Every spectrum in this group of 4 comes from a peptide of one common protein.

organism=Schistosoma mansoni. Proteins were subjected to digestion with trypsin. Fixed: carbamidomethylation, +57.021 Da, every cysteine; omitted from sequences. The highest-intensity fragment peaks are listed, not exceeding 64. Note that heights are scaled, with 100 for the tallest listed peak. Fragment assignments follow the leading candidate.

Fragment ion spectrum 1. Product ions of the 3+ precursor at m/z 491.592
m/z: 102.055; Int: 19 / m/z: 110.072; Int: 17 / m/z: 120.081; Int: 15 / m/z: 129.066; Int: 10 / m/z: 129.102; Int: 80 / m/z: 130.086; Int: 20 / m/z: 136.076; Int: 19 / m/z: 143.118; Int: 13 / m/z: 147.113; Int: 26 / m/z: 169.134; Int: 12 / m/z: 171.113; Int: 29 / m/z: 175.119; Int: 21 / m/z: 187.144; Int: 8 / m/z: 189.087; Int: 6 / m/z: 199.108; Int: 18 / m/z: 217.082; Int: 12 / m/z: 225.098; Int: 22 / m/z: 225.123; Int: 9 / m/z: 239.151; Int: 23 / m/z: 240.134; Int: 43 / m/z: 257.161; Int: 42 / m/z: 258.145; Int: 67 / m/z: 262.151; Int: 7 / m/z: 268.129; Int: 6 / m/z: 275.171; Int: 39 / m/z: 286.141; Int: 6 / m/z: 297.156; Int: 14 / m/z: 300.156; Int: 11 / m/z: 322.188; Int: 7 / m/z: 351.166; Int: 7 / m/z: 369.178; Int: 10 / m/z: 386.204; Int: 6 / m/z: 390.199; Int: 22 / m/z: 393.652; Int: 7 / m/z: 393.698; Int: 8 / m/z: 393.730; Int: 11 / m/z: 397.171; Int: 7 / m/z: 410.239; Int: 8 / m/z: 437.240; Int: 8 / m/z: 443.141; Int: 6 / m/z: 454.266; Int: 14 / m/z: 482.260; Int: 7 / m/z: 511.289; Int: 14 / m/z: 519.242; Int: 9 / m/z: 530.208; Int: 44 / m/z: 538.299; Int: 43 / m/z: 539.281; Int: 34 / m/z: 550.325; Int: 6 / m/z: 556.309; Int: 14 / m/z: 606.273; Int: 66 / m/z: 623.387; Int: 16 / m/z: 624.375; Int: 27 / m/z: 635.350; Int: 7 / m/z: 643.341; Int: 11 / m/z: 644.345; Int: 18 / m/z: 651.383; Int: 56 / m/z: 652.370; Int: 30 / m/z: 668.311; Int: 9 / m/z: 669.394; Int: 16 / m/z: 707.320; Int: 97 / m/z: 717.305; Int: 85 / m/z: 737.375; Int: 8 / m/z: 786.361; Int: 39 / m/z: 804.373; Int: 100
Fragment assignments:
147.113,y1
275.171,y2
390.199,y3
519.242,y4
606.273,y5
707.320,y6
804.373,y7
257.161,b2
386.204,b3
556.309,b5
669.394,b6
129.102,y1-H2O
130.086,y1-NH3
258.145,y2-NH3
786.361,y7-H2O
239.151,b2-H2O
240.134,b2-NH3
120.081,b2-H2O++
369.178,b3-NH3
482.260,b4-NH3
538.299,b5-H2O
539.281,b5-NH3
651.383,b6-H2O
652.370,b6-NH3
143.118,LG-CO internal
171.113,LG internal
189.087,TS internal
199.108,PT internal
217.082,SE internal
268.129,PTS-H2O internal
286.141,PTS internal
300.156,ELG internal
530.208,PTSED internal
102.055,E immonium
Peptide call: QKELGLPTSEDQK
ID confidence: firm, 99%

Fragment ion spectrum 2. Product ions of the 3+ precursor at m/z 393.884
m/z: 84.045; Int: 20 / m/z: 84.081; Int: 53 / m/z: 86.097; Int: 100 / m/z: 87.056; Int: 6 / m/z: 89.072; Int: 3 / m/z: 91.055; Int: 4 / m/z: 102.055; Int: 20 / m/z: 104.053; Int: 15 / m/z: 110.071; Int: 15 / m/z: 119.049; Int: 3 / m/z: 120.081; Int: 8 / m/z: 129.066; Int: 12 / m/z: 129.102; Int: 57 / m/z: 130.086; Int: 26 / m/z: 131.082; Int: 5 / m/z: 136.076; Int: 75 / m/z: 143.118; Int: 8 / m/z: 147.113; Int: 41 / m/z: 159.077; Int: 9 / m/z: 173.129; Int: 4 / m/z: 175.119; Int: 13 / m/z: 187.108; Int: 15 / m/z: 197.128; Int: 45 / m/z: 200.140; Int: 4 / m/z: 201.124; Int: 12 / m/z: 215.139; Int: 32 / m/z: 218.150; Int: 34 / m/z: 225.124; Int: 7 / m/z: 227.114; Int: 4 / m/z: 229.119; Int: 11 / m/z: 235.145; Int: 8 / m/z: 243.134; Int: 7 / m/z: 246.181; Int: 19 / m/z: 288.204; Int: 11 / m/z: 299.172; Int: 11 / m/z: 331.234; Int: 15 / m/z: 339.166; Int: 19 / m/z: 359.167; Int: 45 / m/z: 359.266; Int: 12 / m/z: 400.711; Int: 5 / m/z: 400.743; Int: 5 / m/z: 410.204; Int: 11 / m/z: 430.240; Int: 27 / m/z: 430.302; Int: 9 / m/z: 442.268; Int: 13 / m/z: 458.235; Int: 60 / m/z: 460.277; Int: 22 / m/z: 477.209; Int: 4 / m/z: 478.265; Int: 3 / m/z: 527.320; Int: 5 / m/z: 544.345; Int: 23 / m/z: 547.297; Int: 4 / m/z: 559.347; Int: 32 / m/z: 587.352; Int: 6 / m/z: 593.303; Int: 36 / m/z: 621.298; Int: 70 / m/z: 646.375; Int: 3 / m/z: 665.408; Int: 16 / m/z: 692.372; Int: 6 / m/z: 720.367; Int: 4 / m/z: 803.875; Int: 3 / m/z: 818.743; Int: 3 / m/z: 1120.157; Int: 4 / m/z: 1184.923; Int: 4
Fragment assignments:
147.113,y1
218.150,y2
331.234,y3
460.277,y4
559.347,y5
359.167,b3
458.235,b4
621.298,b5
720.367,b6
129.102,y1-H2O
130.086,y1-NH3
200.140,y2-H2O
201.124,y2-NH3
442.268,y4-H2O
227.114,b2-NH3
430.240,a4
593.303,a5
692.372,a6
215.139,EI-CO internal
225.124,EI-H2O internal
229.119,VE internal
243.134,EI internal
84.045,E-H2O immonium
84.081,K-NH3 immonium
86.097,L/I immonium
102.055,E immonium
136.076,Y immonium
Peptide call: SRDVYVEIAK
ID confidence: firm, 99%

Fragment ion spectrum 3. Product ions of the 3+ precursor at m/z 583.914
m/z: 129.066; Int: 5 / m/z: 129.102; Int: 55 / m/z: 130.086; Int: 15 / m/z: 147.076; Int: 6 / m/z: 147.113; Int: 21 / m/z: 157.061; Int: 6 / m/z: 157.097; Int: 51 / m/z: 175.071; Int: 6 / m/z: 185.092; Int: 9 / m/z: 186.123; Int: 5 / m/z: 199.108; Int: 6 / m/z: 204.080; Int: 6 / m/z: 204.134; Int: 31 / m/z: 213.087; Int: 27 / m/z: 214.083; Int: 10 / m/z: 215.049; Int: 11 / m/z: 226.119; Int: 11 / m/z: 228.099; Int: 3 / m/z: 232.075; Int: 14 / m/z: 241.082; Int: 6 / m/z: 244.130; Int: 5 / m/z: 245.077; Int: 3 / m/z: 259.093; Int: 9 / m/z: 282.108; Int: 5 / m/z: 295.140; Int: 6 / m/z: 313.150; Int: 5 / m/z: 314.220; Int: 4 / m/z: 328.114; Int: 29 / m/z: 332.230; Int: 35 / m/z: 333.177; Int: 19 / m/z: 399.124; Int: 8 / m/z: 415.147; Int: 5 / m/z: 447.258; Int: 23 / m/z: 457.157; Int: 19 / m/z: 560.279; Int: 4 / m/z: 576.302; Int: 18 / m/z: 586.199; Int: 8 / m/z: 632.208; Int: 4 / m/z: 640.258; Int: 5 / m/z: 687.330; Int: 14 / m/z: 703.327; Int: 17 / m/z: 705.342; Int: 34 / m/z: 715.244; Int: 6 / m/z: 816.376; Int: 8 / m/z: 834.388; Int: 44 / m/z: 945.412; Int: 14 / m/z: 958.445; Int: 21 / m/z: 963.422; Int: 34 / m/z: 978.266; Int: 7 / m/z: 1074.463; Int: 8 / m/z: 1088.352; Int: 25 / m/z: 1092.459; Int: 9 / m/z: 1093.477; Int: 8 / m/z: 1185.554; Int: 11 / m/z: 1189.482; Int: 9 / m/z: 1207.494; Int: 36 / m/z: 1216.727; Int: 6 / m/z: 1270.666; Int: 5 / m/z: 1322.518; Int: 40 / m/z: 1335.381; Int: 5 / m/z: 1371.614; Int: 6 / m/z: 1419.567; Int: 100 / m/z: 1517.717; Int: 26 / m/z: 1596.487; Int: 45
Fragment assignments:
147.113,y1
204.134,y2
332.230,y3
447.258,y4
576.302,y5
705.342,y6
834.388,y7
963.422,y8
1092.459,y9
1207.494,y10
1322.518,y11
1419.567,y12
157.097,b2
244.130,b3
130.086,y1-NH3
186.123,y2-H2O
314.220,y3-H2O
687.330,y6-H2O
816.376,y7-H2O
945.412,y8-H2O
1074.463,y9-H2O
1189.482,y10-H2O
226.119,b3-H2O
313.150,b4-H2O
640.258,b7-H2O
129.102,a2
147.076,SS-CO internal
157.061,SS-H2O internal
175.071,SS internal
185.092,SP internal
213.087,PD internal
241.082,EE-H2O internal
245.077,DE internal
259.093,EE internal
328.114,PDD internal
415.147,SPDD internal
457.157,PDDE internal
586.199,PDDEE internal
715.244,PDDEEE internal
Peptide call: VGSSPDDEEEEEDKGK
ID confidence: firm, 99%
Likely co-fragmented peptide: ACSTNTRPSAPASDGEK/3 at m/z 583.60, with b2 232.075, y3 333.177, y7 703.327, y10 958.445, y15 1517.717

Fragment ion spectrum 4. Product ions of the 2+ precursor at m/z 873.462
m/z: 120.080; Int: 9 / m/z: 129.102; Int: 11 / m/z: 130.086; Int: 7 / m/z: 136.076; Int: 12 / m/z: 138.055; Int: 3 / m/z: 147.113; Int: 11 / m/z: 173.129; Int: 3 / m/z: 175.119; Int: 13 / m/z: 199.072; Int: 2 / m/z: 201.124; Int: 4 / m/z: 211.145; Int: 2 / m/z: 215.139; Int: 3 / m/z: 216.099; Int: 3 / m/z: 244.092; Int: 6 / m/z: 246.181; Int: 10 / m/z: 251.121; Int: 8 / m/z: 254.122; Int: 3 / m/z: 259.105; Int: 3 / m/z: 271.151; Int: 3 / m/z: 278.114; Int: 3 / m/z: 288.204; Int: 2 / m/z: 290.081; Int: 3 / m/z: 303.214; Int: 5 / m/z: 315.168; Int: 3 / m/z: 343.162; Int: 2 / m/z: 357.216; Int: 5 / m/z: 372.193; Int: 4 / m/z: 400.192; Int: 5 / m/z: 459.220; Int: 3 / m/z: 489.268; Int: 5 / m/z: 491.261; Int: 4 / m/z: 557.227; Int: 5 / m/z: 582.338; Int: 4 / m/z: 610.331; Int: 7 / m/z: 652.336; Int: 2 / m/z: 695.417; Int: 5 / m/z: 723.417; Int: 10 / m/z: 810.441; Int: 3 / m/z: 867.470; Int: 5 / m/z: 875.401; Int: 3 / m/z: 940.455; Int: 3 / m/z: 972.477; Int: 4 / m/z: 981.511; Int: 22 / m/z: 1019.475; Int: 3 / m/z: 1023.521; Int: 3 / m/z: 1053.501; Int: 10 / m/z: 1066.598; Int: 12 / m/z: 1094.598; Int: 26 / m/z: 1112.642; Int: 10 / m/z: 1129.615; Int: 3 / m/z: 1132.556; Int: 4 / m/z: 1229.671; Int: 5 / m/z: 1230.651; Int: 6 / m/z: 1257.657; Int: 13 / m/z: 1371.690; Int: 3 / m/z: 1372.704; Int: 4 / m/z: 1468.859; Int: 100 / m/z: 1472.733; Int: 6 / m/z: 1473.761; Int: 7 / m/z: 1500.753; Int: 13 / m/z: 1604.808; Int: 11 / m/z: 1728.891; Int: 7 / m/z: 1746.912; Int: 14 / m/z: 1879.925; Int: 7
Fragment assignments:
147.113,y1
246.181,y2
489.268,y4
652.336,y5
1023.521,y9
271.151,b2
400.192,b3
610.331,b5
723.417,b6
810.441,b7
867.470,b8
981.511,b9
491.261,b9++
1094.598,b10
1257.657,b11
1371.690,b12
1500.753,b13
129.102,y1-H2O
130.086,y1-NH3
357.216,y3-H2O
254.122,b2-NH3
372.193,a3
582.338,a5
695.417,a6
1066.598,a10
1229.671,a11
259.105,SGN internal
343.162,NEV internal
136.076,Y immonium
1372.704,b12 isotope
Peptide call: NREPILSGNLYNEVK
ID confidence: firm, 99%

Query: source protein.
Nuclear migration protein nudC (G4LYV3).

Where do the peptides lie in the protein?
VGSSPDDEEEEEDKGK (137-152), SRDVYVEIAK (189-198), NREPILSGNLYNEVK (207-221), QKELGLPTSEDQK (290-302).

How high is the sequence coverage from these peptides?
Residue count: 54 covered of 325 total (17%).